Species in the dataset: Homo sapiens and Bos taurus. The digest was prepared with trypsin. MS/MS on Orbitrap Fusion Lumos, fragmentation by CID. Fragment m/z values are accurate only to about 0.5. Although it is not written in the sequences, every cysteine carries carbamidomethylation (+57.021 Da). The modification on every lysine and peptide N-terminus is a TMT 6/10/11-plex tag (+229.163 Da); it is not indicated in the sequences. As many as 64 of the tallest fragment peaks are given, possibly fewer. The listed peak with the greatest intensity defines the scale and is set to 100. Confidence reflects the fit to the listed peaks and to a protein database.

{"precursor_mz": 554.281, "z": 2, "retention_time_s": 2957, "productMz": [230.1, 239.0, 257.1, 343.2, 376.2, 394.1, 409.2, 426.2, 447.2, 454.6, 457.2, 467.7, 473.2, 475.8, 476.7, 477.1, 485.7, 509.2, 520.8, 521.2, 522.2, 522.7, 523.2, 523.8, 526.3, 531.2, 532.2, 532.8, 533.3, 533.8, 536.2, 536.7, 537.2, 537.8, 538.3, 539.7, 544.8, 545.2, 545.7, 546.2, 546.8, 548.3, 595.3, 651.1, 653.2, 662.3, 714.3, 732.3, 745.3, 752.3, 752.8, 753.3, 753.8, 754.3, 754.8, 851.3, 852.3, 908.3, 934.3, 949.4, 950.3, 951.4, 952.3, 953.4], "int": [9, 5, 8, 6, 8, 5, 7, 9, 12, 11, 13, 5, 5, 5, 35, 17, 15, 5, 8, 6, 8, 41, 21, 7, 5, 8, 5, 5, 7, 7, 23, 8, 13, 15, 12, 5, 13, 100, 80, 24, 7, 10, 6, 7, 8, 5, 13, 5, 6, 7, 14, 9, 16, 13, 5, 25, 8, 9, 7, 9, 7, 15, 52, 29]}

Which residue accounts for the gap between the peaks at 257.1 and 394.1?
Gap 137.0: histidine (H), residue mass 137.1.

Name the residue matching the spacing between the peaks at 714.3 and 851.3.
They sit 137.0 apart, and that matches histidine (H) (residue mass 137.1).

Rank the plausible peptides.
LNPCHTH
ID confidence: strong, 85%

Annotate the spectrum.
y2: 257.1
y3: 394.1
y5: 651.1
b1: 343.2
b2: 457.2
b4: 714.3
b5: 851.3
b6: 952.3
b6 2+: 476.7
y2-H2O: 239.0
y3-H2O: 376.2
b6-H2O: 934.3
a3: 526.3
b3-H2O or y4-H2O: 536.2
precursor-H2O 2+: 545.2
b5 iso1: 852.3
b6 iso1: 953.4